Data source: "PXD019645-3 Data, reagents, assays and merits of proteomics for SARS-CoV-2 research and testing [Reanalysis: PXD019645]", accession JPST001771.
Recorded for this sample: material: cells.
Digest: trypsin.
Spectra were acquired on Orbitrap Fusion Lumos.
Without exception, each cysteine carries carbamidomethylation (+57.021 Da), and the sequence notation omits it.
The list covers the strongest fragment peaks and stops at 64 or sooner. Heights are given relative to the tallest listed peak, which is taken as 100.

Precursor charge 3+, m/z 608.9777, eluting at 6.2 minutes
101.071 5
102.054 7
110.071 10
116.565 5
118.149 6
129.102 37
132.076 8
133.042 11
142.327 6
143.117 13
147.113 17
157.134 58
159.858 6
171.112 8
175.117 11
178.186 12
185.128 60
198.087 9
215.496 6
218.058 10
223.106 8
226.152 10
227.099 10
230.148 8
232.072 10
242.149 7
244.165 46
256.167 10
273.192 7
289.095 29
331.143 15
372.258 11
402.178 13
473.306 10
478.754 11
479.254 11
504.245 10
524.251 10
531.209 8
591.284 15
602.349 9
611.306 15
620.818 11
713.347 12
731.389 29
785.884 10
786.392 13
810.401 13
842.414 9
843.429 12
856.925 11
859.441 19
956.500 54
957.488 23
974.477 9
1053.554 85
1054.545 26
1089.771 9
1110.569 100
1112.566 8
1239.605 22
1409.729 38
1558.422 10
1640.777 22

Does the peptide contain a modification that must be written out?
None to report.

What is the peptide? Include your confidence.
LAACGLEGPPQEETKPK
Estimated probability: 0.99

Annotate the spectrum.
- 101.071: imm. Q
- 102.054: imm. E
- 129.102: y1-H2O
- 133.042: imm. C(cam)
- 143.117: int GL-CO
- 147.113: y1
- 157.134: a2
- 171.112: int GL
- 185.128: b2
- 218.058: int CG
- 226.152: y2-H2O
- 230.148: int TK
- 232.072: int AC
- 244.165: y2
- 256.167: b3
- 289.095: int ACG
- 331.143: int CGL
- 372.258: y3
- 402.178: int ACGL
- 473.306: y4
- 478.754: y8^2
- 479.254: y8^2 M+1
- 602.349: y5
- 611.306: y11-H2O^2
- 713.347: int PQEETK
- 731.389: y6
- 842.414: y7-NH3
- 859.441: y7
- 956.500: y8
- 1053.554: y9
- 1110.569: y10
- 1239.605: y11
- 1409.729: y13
- 1640.777: y15

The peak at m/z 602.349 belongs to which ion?
You are looking at y5 at m/z 602.349, which corresponds to the last 5 residues (ETKPK), charge 1+.

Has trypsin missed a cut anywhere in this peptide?
Count: 0.

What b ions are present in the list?
b2 and b3.